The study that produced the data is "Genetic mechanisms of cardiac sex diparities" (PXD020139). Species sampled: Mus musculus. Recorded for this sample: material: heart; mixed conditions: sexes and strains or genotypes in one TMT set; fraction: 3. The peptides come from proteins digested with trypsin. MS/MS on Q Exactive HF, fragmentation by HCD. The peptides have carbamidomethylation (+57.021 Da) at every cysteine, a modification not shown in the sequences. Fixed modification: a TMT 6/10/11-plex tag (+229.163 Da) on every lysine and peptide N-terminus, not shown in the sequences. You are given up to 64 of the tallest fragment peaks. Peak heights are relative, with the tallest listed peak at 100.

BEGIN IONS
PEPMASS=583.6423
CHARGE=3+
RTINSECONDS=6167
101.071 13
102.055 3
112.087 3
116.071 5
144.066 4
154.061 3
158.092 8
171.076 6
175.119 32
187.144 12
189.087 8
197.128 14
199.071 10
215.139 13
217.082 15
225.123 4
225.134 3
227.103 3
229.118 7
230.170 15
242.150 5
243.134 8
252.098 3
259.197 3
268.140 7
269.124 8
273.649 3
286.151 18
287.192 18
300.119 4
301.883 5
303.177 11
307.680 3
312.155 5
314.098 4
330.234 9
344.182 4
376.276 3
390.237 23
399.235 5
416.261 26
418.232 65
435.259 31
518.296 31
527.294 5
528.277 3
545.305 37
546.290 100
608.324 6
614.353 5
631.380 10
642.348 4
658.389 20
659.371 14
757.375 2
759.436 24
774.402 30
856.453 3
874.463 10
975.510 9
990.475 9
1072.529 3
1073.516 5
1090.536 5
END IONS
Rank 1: GMQIDTDTLEIQR
Confidence: 99%
Also possible: none in contention
Molecular formula: C70[13C]4H126N19[15N]O26S; Monoisotopic mass: 1747.8977 Da; Bond coverage: 12 of 12; Protein match: Nebulette (Nebl, B7ZCI2); Position in protein: 461-473; Species: Mus musculus
Fragment annotation: [(546.290, "b3"), (418.232, "b2"), (545.305, "y4"), (175.119, "y1"), (518.296, "a3"), (774.402, "b5"), (416.261, "y3"), (759.436, "y6"), (390.237, "a2"), (658.389, "y5"), (287.192, "b1"), (286.151, "y2-17"), (217.082, "int. DT"), (230.170, "whole tag"), (659.371, "b4"), (197.128, "int. TL-18"), (101.071, "imm. Q"), (215.139, "int. TL"), (187.144, "int. TL-28"), (303.177, "y2"), (199.071, "int. DT-18"), (874.463, "y7"), (631.380, "a4"), (990.475, "b7"), (975.510, "y8"), (189.087, "int. DT-28"), (243.134, "int. LE"), (158.092, "y1-17"), (229.118, "int. ID"), (242.150, "int. QI"), (527.294, "y4-18"), (1073.516, "b8-18"), (399.235, "y3-17"), (1090.536, "y9"), (225.123, "int. LE-18"), (344.182, "int. TLE"), (642.348, "b4-17"), (1072.529, "y9-18"), (856.453, "y7-18"), (112.087, "imm. R-17"), (102.055, "imm. E"), (259.197, "a1"), (528.277, "b3-18"), (757.375, "b5-17")]